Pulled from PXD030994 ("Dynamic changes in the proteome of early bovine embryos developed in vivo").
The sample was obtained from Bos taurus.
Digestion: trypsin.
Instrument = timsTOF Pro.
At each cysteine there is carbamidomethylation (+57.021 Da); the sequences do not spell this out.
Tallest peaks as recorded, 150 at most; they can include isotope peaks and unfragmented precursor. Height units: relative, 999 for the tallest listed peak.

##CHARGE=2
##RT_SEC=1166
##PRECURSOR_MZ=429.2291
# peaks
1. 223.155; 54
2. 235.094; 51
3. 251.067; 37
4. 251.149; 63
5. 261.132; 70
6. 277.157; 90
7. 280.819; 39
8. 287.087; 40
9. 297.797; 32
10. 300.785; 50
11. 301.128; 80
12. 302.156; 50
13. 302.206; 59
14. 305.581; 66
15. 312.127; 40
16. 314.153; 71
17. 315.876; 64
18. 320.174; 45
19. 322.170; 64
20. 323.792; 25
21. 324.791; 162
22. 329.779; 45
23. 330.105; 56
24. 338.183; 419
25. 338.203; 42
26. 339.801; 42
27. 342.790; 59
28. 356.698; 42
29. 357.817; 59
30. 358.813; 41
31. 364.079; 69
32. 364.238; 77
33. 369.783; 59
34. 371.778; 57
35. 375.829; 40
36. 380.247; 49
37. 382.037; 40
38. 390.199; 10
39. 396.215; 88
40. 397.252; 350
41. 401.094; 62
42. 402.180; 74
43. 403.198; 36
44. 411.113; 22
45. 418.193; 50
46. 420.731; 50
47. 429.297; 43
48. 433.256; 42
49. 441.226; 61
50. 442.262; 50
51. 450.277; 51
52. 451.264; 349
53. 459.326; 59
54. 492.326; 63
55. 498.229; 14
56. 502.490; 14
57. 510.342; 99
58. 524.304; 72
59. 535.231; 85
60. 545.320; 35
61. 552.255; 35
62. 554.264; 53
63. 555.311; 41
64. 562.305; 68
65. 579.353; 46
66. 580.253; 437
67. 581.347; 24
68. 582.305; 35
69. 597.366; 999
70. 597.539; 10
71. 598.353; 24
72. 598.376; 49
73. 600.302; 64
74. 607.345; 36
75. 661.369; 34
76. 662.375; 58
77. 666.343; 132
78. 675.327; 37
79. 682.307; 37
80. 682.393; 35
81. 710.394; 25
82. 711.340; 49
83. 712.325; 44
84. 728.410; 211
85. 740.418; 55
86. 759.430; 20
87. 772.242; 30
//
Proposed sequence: EMSLHLK (95%)
Calculated monoisotopic mass: 856.4477 Da | Bonds covered: 5 of 6 | Protein match: NACHT domain-containing protein (A0A3Q1MRD1) | Position in protein: 383-389 | Order not shown by the fragments: H5-L6
What each peak is: 330.11 = b3-H2O, 397.25 = y3, 451.26 = SLHL internal, 492.33 = y4-H2O, 510.34 = y4, 579.35 = y5-H2O, 580.25 = b5-H2O, 597.37 = y5, 710.39 = y6-H2O, 711.34 = b6, 728.41 = y6